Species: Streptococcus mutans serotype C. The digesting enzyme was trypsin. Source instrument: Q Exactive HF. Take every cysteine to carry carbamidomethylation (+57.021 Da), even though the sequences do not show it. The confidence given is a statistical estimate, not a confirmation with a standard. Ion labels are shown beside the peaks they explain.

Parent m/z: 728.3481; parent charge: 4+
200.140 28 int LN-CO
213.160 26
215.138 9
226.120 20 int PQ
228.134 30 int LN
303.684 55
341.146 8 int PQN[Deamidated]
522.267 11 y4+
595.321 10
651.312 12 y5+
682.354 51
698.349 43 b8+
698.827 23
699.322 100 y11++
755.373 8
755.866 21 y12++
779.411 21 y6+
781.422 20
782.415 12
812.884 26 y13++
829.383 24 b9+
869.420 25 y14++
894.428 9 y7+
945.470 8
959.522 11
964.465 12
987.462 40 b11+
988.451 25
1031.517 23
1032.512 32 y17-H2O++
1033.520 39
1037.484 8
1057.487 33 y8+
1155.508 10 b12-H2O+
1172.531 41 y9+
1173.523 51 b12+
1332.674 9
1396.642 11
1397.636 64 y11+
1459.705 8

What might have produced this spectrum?
KGTGPGAEMTGWLNLPQN[Deamidated]YDKEEFAR (high); KGTGPGAEMTGWLNLPQ[Deamidated]NYDKEEFAR (very low)